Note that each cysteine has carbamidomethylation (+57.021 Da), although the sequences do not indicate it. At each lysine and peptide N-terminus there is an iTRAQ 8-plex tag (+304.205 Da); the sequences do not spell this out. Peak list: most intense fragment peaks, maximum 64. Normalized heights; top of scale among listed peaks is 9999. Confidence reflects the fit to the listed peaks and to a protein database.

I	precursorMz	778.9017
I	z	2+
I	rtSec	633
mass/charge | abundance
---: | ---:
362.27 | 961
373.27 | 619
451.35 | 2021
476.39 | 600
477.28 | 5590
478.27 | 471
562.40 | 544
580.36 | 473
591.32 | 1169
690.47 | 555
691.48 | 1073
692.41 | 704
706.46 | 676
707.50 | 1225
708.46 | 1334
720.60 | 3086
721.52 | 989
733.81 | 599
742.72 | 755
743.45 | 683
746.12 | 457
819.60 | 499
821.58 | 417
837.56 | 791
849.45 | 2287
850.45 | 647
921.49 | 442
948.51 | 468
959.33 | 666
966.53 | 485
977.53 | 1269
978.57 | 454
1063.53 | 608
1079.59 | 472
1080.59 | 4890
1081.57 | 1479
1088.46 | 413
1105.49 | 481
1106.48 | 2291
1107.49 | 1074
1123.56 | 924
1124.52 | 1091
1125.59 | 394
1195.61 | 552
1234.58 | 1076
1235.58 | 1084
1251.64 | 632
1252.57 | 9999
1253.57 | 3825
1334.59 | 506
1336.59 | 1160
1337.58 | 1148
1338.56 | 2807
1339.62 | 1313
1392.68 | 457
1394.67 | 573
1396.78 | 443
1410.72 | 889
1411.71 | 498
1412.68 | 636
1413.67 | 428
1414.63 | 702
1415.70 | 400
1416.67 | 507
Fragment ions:
m/z 451.35: y1 +K
m/z 580.36: y2 +E
m/z 708.46: y3 +Q
m/z 837.56: y4 +E
m/z 966.53: y5 +E
m/z 1080.59: y6 +N
m/z 1195.61: y7 +D
m/z 362.27: b1 +G
m/z 477.28: b2 +D
m/z 591.32: b3 +N
m/z 849.45: b5 +EE
m/z 977.53: b6 +Q
m/z 1106.48: b7 +E
m/z 562.40: y2-18
m/z 690.47: y3-18
m/z 691.48: y3-17
m/z 819.60: y4-18
m/z 948.51: y5-18
m/z 1063.53: y6-17
m/z 1088.46: b7-18
m/z 478.27: b2 iso1
m/z 850.45: b5 iso1
m/z 978.57: b6 iso1
m/z 1081.57: y6 iso1
m/z 1107.49: b7 iso1
Candidate peptides:
1. GDNEEQEK [0.99]
PTMs: only the fixed ones | Formula: C50[13C]14H105N17[15N]2O25 | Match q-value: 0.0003 | From protein: Nuclear cap-binding protein subunit 2 (Ncbp2, B1WC40)

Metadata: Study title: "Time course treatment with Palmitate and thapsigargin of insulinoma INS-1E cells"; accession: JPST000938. Organism: Rattus rattus. Peptides were generated by digestion with trypsin. Fragmentation: CID; instrument: LTQ Orbitrap Velos. Fragments were measured at unit resolution, so match them within 0.5 m/z.